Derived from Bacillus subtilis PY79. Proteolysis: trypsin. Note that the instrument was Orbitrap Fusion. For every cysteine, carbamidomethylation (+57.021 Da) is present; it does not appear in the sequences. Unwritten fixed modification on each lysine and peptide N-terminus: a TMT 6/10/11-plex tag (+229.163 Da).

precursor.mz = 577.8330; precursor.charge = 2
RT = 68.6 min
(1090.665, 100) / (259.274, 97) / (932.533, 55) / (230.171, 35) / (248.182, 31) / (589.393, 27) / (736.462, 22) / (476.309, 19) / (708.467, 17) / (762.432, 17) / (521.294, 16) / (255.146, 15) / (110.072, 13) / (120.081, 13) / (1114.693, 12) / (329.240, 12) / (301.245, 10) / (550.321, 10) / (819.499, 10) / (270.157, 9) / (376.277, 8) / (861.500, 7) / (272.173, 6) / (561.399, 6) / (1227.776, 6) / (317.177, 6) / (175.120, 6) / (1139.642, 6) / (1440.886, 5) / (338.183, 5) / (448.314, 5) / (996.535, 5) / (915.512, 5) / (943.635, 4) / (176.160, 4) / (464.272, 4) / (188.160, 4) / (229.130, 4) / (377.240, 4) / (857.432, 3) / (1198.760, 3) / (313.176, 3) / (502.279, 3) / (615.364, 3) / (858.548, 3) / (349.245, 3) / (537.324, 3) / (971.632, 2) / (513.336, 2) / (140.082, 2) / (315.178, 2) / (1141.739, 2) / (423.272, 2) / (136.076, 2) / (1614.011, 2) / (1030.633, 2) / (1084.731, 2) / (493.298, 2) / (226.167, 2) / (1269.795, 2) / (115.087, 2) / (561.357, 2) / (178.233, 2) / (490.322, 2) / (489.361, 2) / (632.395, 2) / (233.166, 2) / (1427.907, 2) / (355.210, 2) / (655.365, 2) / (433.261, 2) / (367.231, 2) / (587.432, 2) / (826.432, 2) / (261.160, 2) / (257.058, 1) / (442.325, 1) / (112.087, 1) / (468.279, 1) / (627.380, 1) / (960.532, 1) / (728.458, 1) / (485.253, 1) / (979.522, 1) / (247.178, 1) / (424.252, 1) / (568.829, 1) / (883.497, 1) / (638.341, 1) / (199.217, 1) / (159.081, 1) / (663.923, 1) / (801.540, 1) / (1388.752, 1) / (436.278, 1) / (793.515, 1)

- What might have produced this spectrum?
  * VFIFM(ox)PR (prob. 99%)

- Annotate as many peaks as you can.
  imm(R-NH3) (112.09) | imm(F) (120.08) | y1 (175.12) | whole tag (230.17) | y2-NH3 (255.15) | y2 (272.17) | a1 (301.25) | b1 (329.24) | y3-CH4SO (355.21) | a2 (448.31) | b2 (476.31) | y4-CH4SO (502.28) | a3 (561.40) | precursor-H2O++ (568.83) | b3 (589.39) | y5-CH4SO (615.36) | a4 (708.47) | b4 (736.46) | y6-CH4SO (762.43) | b5-CH4SO (819.50) | y6 (826.43) | b5 (883.50)

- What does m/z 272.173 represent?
  Identity of m/z 272.173: y2 - the last 2 residues (PR), charge 1+.

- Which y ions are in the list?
  y1, y2 and y6.

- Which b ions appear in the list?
  b1, b2, b3, b4 and b5.